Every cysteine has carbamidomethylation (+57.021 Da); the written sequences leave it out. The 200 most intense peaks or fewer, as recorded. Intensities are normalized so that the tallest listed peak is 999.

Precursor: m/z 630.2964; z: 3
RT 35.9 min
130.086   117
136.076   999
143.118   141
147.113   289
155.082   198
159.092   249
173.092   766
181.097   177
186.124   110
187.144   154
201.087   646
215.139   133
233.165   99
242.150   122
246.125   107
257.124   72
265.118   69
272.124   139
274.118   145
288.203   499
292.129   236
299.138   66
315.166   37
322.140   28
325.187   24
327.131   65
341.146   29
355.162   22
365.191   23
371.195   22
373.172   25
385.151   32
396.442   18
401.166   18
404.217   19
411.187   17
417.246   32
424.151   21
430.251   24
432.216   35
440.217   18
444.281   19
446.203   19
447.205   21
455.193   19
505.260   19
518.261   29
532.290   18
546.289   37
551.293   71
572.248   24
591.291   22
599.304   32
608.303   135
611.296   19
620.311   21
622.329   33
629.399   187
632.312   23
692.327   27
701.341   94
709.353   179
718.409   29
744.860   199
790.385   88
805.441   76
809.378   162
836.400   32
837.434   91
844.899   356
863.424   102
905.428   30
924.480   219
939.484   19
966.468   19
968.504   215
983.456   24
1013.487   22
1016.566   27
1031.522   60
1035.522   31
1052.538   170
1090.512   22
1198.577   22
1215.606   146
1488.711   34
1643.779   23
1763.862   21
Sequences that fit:
* AEAESWYQSKYEELR - 99%
Molecular formula: C84H121N21O29
Calculated mass: 1887.8639 Da
Error: +1.8 ppm
Intensity explained: 61%
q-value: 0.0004
Measured neutral mass: 1887.867 Da
Order taken from the database: A1-E2, S9-K10, L14-R15
Explained peaks:
ion	m/z
y2	288.203
y3	417.246
y4	546.289
y5	709.353
y7	924.480
y8	1052.538
y9	1215.606
y9++	608.303
y10++	701.341
y11	1488.711
y11++	744.860
y12++	809.378
y13++	844.899
b2	201.087
b3	272.124
b4	401.166
y5-NH3	692.327
y8-NH3++	518.261
y9-NH3	1198.577
y9-H2O++	599.304
a2	173.092
a4	373.172
int(SW-CO)	246.125
int(SW)	274.118
int(YQ)	292.129
imm Y	136.076
imm W	159.092

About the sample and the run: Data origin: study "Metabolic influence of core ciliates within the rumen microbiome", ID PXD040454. Taxonomy: Capra hircus. Conditions of this sample: material: rumen fluid. Protease: trypsin. Run on Q Exactive HF.